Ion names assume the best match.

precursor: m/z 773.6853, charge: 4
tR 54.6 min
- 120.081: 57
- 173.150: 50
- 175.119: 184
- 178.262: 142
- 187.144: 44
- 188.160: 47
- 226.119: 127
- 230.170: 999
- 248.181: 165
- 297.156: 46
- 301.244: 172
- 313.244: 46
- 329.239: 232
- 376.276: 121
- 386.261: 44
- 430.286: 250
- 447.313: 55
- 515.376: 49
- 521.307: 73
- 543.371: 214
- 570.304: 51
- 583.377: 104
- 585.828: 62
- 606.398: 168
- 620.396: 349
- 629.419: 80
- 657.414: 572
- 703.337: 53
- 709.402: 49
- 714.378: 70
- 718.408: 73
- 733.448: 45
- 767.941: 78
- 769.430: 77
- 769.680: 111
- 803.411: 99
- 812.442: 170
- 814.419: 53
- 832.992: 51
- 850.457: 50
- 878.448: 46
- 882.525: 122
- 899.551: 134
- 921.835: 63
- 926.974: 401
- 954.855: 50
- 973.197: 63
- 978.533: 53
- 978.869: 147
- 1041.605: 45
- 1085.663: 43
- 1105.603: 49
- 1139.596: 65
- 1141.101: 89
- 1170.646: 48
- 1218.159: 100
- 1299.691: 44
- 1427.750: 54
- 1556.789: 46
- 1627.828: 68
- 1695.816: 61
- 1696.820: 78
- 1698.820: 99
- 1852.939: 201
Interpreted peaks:
ion	m/z
y1 +R	175.119
y4 +FTF	570.304
y6 +NK[TMT6plex]	1041.605
y6^2	521.307
y7 +E	1170.646
y7^2	585.828
y8 +E	1299.691
y9 +Q	1427.750
y9^2	714.378
y10 +E	1556.789
y11 +A	1627.828
y11^2	814.419
y12^2 +Q	878.448
y13 +P	1852.939
y13^2	926.974
y14^2 +K[TMT6plex]	1105.603
y16^2 +PQ	1218.159
y16^3	812.442
y17^3 +N	850.457
y19^3 +TL	921.835
b1 +[TMT6plex]-V	329.239
b2 +T	430.286
b3 +L	543.371
b4 +N	657.414
b6 +PQ	882.525
b7^2 +K[TMT6plex]	620.396
b11^2	832.992
a1	301.244
a3	515.376
a4	629.419
precursor-NH3^4	769.430
internal PQ	226.119
internal PQA	297.156
internal PQK[TMT6plex]	583.377
F immonium	120.081
cleaved tag	230.170
precursor-NH3^4 isotope	769.680
First choice: [TMT6plex]-VTLNPQK[TMT6plex]PQAEQEENK[TMT6plex]FTFR (99%)
Mods: a TMT 6/10/11-plex tag on the N-terminus, a TMT 6/10/11-plex tag on K7 and a TMT 6/10/11-plex tag on K16; Chemical formula: C130[13C]12H226N33[15N]3O40; Monoisotopic mass: 3090.7071 Da; Share of listed intensity explained: 72%; Backbone bonds with an ion: 15 of 19; Stretches of unproven order: P5-Q6, N15-K16, F17-F19

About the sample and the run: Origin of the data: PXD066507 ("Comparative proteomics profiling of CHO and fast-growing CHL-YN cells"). The biological source of the sample is Cricetulus griseus. Sample conditions: tmt channels: CHO-K1-IgG cells, CHL-YN-IgG cells, lung tissue (triplicates); fraction: 12. Protease used: trypsin. These are HCD spectra acquired on Orbitrap Fusion Lumos.